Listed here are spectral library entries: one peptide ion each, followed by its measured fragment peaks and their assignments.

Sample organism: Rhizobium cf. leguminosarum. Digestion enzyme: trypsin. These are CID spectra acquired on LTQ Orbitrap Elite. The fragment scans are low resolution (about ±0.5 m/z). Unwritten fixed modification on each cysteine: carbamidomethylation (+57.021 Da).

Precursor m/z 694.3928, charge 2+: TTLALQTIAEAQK
298.01 158 b3-H2O
346.09 223 y3
387.04 142 b4
475.16 623 y4
482.20 222 b5-H2O
518.10 138
546.19 646 y5
584.25 199 y11-H2O++
593.19 391 y11++
593.77 161
610.26 181 b6-H2O
628.25 173 b6
636.16 163
659.33 292 y6
676.28 200
676.80 291
684.70 149
685.28 527 precursor-H2O++
685.75 495
750.21 356
760.34 543 y7
770.43 199
785.78 999
824.28 263
842.36 792 b8
869.38 169
870.39 304
888.38 808 y8
889.34 188 y8 13C
895.45 219 b9-H2O
898.87 282
913.50 176 b9
983.56 137 y9-H2O
1001.52 416 y9
1002.47 179 y9 13C
1042.47 189 b10
1072.46 353 y10
1185.61 160 y11
1241.67 165 b12
1242.70 168
Conf.: 99%

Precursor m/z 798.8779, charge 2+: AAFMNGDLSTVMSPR
289.97 36 b3
343.99 39
359.04 156 y3
361.03 999
490.17 155 y4
491.09 39 y4 13C
589.22 112 y5
654.67 42
690.28 107 y6
691.20 44 y6 13C
719.10 44
719.70 63
727.85 70
728.26 82 y13++
764.23 39
777.35 183 y7
778.35 73 y7 13C
780.86 81
781.28 83
782.28 37
789.87 50 precursor-H2O++
790.20 56
820.28 50 b8
889.30 48 b9-H2O
890.46 93 y8
891.38 45 y8 13C
990.36 37 b10-H2O
1005.53 43 y9
1006.55 37
1062.40 115 y10
1063.54 87 y10 13C
1089.54 81 b11-H2O
1107.46 65 b11
1176.59 140 y11
1177.55 61 y11 13C
1220.55 55 b12-H2O
1221.54 60 b12-NH3
1238.56 150 b12
1239.56 59 b12 13C
1325.73 45
Conf.: 99%